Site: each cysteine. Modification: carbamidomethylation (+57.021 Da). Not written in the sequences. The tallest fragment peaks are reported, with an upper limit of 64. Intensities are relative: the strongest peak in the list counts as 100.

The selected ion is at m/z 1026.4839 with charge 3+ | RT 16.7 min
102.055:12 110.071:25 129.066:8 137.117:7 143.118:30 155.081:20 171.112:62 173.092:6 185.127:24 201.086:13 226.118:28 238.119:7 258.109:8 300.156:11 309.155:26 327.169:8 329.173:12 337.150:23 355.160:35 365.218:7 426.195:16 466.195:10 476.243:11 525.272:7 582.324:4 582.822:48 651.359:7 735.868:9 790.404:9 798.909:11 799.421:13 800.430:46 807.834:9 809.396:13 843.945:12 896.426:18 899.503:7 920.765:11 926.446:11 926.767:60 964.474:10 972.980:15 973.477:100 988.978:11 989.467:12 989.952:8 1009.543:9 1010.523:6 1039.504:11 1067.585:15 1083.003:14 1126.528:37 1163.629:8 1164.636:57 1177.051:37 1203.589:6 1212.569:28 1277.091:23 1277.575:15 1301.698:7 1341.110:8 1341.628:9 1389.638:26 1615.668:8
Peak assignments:
- 185.127: y1 +R[Label:13C(6)15N(4)]
- 800.430: y6
- 899.503: y7 +V
- 1067.585: y9 +PA
- 1164.636: y10 +P
- 582.822: y10^2
- 1301.698: y11 +H
- 651.359: y11^2
- 988.978: y18^2
- 1039.504: y19^2 +T
- 1083.003: y20^2 +S
- 1126.528: y21^2 +S
- 1177.051: y22^2 +T
- 1212.569: y23^2 +A
- 1277.091: y24^2 +E
- 1341.110: y26^2 +GA
- 1389.638: y27^2 +P
- 926.767: y27^3
- 171.112: b2 +VA
- 300.156: b3 +E
- 525.272: b6 +PGA
- 143.118: a2
- 129.066: int(GA)
- 155.081: int(PG)
- 173.092: int(AT)
- 201.086: int(AE)
- 226.118: int(PGA)
- 258.109: int(GAE)
- 355.160: int(AEPG)
- 365.218: int(PPAV)
- 426.195: int(PGAEA)
- 102.055: imm E
- 110.071: imm H
Hits:
1) VAEPGAEATSSTGEESGSEHPPAVPMHNK[Label:13C(6)15N(2)]R[Label:13C(6)15N(4)] [confident, 99%]
PTMs: a heavy SILAC label on K29 and a heavy SILAC label on R30; Chemical formula: C114[13C]12H199N33[15N]6O48S; Calculated monoisotopic mass: 3076.4275 Da; Matched intensity: 64%; Source protein: Ribosomal RNA processing protein 1 homolog B (RRP1B, Q14684); Precursor neutral mass: 3076.430 Da; Residues whose order the peaks leave open: V1-A2, G5-A6, G13-E19, P22-A23, P25-K29

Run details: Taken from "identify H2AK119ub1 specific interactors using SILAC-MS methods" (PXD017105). The sample analysed here came from Homo sapiens. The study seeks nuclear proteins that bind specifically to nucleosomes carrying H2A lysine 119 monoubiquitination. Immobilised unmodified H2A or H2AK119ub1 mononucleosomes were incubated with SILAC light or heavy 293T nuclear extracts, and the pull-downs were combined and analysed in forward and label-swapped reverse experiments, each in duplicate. The proteins were cleaved with trypsin. Instrument: Q Exactive (fragmentation by HCD).